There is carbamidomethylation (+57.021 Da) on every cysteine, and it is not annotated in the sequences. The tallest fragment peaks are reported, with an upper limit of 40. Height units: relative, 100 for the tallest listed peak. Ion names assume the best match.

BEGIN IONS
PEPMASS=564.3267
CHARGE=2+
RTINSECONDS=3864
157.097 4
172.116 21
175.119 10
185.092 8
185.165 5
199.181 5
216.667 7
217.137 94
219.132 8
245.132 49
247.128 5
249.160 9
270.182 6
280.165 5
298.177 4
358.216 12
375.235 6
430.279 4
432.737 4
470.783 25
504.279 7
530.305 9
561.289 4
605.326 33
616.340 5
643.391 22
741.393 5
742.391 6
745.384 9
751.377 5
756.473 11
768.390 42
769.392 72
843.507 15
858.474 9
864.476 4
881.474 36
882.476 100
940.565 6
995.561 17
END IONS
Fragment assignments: 175.119 y1+; 270.182 b3+; 430.279 y4+; 616.340 y6+; 745.384 y7+; 858.474 y8+
Peptide call: LGVLEADAAIR (confidence 90%)
Elemental formula: C49H86N14O16; Calculated mass: 1126.6346 Da; Share of listed intensity explained: 6%; Backbone bonds with an ion: 5 of 10; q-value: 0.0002; Source protein: UPF0696 protein C11orf68 homolog (A4IFA8); Stretches of unproven order: L1-V3, A6-D7, A8-I10
Likely interfering peptide: MLLYTEVTR, charge 2, m/z 563.30; its peaks: 245.132 b2+; 358.216 b3+; 375.235 y3+; 504.279 y4+; 605.326 y5+; 768.390 y6+; 881.474 y7+

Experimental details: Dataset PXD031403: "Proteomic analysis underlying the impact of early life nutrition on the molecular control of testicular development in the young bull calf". The sample was sourced from Bos taurus. Sample details: material: testes parenchyma. The protein sample was treated with trypsin for digestion. Instrument: Q Exactive; fragmentation: HCD.